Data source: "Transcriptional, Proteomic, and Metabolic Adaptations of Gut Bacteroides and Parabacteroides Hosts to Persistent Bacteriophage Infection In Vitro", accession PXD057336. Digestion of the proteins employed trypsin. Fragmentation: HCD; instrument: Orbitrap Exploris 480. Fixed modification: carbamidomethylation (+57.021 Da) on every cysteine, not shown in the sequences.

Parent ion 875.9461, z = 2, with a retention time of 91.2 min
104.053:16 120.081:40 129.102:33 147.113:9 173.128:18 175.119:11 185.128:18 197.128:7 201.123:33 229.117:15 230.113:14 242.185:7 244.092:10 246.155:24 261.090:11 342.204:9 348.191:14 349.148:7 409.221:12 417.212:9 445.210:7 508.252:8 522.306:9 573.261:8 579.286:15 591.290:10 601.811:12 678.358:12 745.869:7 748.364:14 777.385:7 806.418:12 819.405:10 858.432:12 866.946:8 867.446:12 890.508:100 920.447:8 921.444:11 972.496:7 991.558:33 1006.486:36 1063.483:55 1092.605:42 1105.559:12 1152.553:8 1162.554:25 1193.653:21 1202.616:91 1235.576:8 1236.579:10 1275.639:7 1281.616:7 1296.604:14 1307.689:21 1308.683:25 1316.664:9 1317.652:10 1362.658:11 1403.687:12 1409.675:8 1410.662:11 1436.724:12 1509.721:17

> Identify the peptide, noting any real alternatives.
SLFSNPVEAQVAFDAR
Conf.: 90%

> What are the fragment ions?
175.119 y1, 246.155 y2, 508.252 y4, 579.286 y5, 678.358 y6, 806.418 y7, 1006.486 y9, 1105.559 y10, 1202.616 y11, 601.811 y11 2+, 1316.664 y12, 1403.687 y13, 201.123 b2, 348.191 b3, 417.212 b4-H2O, 173.128 a2, 866.946 p-H2O 2+, 349.148 int(FSN), 120.081 F immonium, 867.446 p-H2O 2+ M+1
Further peaks fit a co-eluting peptide: LAMENTTTPTGLIFSR, 2+, precursor 876.45. Ions: 185.128 b2, 409.221 y3, 445.210 b4, 522.306 y4, 890.508 y8, 991.558 y9, 1092.605 y10, 1193.653 y11, 1307.689 y12